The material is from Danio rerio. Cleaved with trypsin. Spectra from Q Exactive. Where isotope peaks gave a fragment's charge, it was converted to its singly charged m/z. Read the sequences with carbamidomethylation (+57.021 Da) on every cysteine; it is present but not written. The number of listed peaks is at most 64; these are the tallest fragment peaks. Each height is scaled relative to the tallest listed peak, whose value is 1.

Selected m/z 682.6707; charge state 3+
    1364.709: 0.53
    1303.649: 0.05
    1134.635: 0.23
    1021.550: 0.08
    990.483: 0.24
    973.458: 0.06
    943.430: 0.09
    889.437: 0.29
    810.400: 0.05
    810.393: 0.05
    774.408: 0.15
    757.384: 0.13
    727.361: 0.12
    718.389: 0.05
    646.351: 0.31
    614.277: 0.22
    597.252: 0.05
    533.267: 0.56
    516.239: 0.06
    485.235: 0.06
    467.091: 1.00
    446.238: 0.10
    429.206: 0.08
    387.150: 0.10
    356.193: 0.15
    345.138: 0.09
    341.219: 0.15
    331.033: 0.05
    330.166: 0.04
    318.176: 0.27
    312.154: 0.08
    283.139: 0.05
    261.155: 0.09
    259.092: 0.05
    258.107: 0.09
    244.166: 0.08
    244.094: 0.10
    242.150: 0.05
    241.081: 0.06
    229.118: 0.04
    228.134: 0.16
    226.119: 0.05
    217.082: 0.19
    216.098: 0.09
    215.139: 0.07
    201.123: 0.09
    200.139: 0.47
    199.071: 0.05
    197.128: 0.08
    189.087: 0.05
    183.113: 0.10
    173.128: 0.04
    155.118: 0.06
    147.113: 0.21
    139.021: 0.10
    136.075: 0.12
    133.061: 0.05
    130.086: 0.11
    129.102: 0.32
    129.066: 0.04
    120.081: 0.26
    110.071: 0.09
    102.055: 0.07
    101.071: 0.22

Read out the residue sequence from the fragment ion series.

Precursor: m/z 682.6707; charge: 3+; neutral mass: 2044.990 Da.

We read the y series from the C-terminus, starting from water plus a proton (19.018):
y1 147.113: +128.095 = K
y2 261.155: +114.042 = N
y3 318.176: +57.021 = G
y4 446.238: +128.062 = Q
y5 533.267: +87.029 = S
y6 646.351: +113.084 = L/I
y7 774.408: +128.057 = Q
y8 889.437: +115.029 = D
y9 990.483: +101.046 = T
What is left from the last y ion to MH+: 1055.51 = a gap that this step does not resolve

The b series is read from the N-terminus and starts from a proton (1.007):
b2 228.134: +227.127 = a gap (could be A + R, or L/I + N, or Q + V, in either order)
b3 356.193: +128.059 = Q
b4 485.235: +129.042 = E
b5 614.277: +129.042 = E
b6 727.361: +113.084 = L/I
b8 943.430: +216.069 = a gap (could be D + T, or E + S, in either order)

The complement of y 990.483 lies 113.09 from b 943.430: L/I

From these steps alone: [227.127 Da]QEEL[216.069 Da]LTDQLSQGNK. L stands for leucine or isoleucine, which have the same mass.

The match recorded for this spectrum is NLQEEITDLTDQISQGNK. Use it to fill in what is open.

Gap 227.127 -> NL (227.127)
Gap 216.069 -> TD (216.075)
Calculated mass 2044.991 Da; observed 2044.990 Da.

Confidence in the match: 99%
Assigned peaks:
147.11	y1
261.16	y2
318.18	y3
446.24	y4
533.27	y5
646.35	y6
774.41	y7
889.44	y8
990.48	y9
228.13	b2
356.19	b3
485.24	b4
614.28	b5
727.36	b6
943.43	b8
129.10	y1-H2O
130.09	y1-NH3
429.21	y4-NH3
516.24	y5-NH3
757.38	y7-NH3
973.46	y9-NH3
597.25	b5-NH3
810.40	b7-H2O
200.14	a2
173.13	internal-IS-CO
183.11	internal-IS-H2O
189.09	internal-TD-CO
197.13	internal-IT-H2O
199.07	internal-TD-H2O
201.12	internal-IS
215.14	internal-IT
216.10	internal-SQ
217.08	internal-TD
229.12	internal-DL
241.08	internal-EE-H2O
242.15	internal-LQ
244.09	internal-DQ
258.11	internal-QE
259.09	internal-EE
312.15	internal-ITD-H2O
330.17	internal-ITD
345.14	internal-TDQ
387.15	internal-QEE
101.07	imm Q
102.06	imm E